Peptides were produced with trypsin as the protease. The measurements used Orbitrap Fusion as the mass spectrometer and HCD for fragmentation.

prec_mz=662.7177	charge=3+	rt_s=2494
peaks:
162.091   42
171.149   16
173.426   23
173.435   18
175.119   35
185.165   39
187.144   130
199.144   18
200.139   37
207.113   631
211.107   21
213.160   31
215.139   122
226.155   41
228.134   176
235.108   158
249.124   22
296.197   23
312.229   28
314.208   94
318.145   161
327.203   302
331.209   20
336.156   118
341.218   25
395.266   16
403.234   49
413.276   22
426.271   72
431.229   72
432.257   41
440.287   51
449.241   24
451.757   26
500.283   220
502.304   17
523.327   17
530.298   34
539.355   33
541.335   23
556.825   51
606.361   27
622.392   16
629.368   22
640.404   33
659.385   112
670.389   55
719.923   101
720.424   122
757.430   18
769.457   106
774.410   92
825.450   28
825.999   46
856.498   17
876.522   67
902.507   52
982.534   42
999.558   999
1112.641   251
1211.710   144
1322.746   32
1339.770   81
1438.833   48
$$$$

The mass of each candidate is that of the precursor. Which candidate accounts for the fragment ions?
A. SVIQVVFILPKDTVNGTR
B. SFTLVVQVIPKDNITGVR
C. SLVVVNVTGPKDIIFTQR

Best fit: B
Count of matched b and y ions: 1 for A, 23 for B and 2 for C.

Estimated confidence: 99%
Peaks accounted for:
171.15: internal VV-CO
175.12: y1
185.17: internal LV-CO
187.14: internal TL-CO
199.14: internal VV
200.14: internal VQ-CO
207.11: a2
213.16: internal LV
215.14: internal TL
226.16: internal PK
228.13: internal VQ
235.11: b2
249.12: internal FT
296.20: internal TLV-H2O
312.23: internal LVV
314.21: internal TLV
318.15: b3-H2O
327.20: internal VVQ
331.21: y3
336.16: b3
341.22: internal QVI
413.28: internal TLVV
426.27: internal VVQV
431.23: b4-H2O
432.26: y4
440.29: internal LVVQ
449.24: b4
451.76: y8++
500.28: y9++
530.30: b5-H2O
556.83: y10++
606.36: y11++
629.37: b6-H2O
659.39: y6
670.39: y12++
719.92: y13++
720.42: y13++ iso1
757.43: b7-H2O
769.46: y14++
774.41: y7
826.00: y15++
856.50: b8-H2O
876.52: y16++
902.51: y8
982.53: y9-NH3
999.56: y9
1112.64: y10
1211.71: y11
1322.75: y12-NH3
1339.77: y12
1438.83: y13